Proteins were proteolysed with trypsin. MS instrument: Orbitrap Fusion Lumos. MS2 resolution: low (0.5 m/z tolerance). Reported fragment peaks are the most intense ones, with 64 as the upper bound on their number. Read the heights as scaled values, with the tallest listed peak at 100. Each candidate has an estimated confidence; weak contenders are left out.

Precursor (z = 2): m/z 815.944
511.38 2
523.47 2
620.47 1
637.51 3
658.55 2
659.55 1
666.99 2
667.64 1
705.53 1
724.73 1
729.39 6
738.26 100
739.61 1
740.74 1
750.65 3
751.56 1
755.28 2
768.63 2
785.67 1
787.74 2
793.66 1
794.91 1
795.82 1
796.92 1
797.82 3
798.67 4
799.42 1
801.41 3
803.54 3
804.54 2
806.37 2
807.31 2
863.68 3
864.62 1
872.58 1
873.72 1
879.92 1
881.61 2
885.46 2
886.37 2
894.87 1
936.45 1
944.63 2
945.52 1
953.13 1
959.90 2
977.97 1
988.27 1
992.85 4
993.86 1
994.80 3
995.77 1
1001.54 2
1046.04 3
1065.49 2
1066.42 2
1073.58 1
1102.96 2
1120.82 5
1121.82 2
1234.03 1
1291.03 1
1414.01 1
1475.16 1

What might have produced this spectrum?
1. GVPSGIQELLNSAFAK	0.99

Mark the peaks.
mz,ion
637.51,y6
992.85,y9
1120.82,y10
738.26,y14(2+)
881.61,b9
994.80,b10
807.31,prec-18(2+)
993.86,y9 13C
995.77,b10 13C
1121.82,y10 13C

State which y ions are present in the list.
y6, y9, y10 and y14.

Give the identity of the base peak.
The annotation at m/z 738.26 is y14(2+), which stands for the last 14 residues (PSGIQELLNSAFAK), charge 2+.